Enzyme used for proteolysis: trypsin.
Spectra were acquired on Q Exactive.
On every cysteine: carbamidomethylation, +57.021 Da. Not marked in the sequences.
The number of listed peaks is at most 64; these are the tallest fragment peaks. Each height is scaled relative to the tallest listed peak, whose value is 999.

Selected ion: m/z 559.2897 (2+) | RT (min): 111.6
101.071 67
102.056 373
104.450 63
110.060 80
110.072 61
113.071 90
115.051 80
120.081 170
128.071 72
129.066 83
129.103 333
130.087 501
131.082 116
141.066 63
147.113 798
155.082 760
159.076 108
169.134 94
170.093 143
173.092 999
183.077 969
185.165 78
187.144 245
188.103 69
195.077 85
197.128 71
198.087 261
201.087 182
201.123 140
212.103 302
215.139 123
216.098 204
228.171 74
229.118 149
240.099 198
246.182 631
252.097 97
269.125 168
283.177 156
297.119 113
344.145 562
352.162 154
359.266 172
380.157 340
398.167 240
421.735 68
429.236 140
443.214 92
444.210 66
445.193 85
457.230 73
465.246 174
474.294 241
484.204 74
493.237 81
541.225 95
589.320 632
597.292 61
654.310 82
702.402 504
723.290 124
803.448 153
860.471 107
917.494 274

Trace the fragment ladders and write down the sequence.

Precursor m/z 559.2897, charge 2+, neutral mass 1116.565 Da.

Here is the y series, read from the C-terminus and starting from water plus a proton (19.018):
y1 147.113: +128.095 = K
y2 246.182: +99.069 = V
y3 359.266: +113.084 = L/I
y4 474.294: +115.028 = D
y5 589.320: +115.026 = D
y6 702.402: +113.082 = L/I
y7 803.448: +101.046 = T
y8 860.471: +57.023 = G
y9 917.494: +57.023 = G
Intact peptide (MH+) less the final y ion: 200.08 = a gap (could be A + E, in either order)

What the steps support is [gap 200.08]GGTLDDLVK; they leave the rest open. I and L are not distinguished.

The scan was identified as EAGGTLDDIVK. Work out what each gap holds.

Gap 200.08 -> EA (200.080)
The peptide's calculated mass is 1116.566 Da.

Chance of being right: 0.99
Assignments: 147.113 = y1; 246.182 = y2; 359.266 = y3; 474.294 = y4; 589.320 = y5; 702.402 = y6; 803.448 = y7; 860.471 = y8; 917.494 = y9; 201.087 = b2; 129.103 = y1-H2O; 130.087 = y1-NH3; 228.171 = y2-H2O; 421.735 = y8-H2O^2; 183.077 = b2-H2O; 240.099 = b3-H2O; 297.119 = b4-H2O; 398.167 = b5-H2O; 102.056 = a1; 173.092 = a2; 101.071 = internal AG-CO; 115.051 = internal GG; 129.066 = internal AG; 131.082 = internal GT-CO; 141.066 = internal GT-H2O; 159.076 = internal GT; 187.144 = internal TL-CO; 197.128 = internal TL-H2O; 198.087 = internal GGT-H2O; 201.123 = internal LD-CO; 215.139 = internal TL; 216.098 = internal GGT; 229.118 = internal LD; 344.145 = internal LDD; 443.214 = internal DDIV; 445.193 = internal TLDD; 457.230 = internal LDDI